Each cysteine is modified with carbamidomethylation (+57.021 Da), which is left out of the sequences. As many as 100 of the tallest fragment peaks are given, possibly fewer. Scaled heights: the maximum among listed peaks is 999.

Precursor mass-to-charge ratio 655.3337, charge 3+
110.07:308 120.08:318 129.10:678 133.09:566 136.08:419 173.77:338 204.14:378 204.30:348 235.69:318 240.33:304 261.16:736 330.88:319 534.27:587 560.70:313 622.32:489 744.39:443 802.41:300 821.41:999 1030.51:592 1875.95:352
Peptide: KGGQYPIGGDGIAQDFVGGK
Confidence in the match: high
PTMs: none
Molecular formula: C87H134N24O28
Error: -0.3 ppm
Matched intensity: 62%
Residues the ladder does not order: K1-Y5, P6-I7, G8-G11, A13-Q14, D15-V17, G19-K20
Fragment matches: 204.14 is y2+, 261.16 is y3+, 622.32 is y6+, 821.41 is y8+, 534.27 is b5+, 744.39 is b7+, 1030.51 is b11+, 129.10 is y1-H2O+, 120.08 is imm F, 136.08 is imm Y

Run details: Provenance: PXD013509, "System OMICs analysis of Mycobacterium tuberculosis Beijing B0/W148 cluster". The sample is from Mycobacterium tuberculosis. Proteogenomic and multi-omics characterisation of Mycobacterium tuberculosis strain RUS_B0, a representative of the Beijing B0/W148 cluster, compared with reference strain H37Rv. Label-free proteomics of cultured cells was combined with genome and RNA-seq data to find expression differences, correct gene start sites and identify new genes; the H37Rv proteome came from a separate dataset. Recorded for this sample: material: cells; medium: Middlebrook 7H9 with OADC; extract: whole-cell lysate, in-gel trypsin digest. Cleaved with trypsin. Tandem mass spectra were obtained on Q Exactive.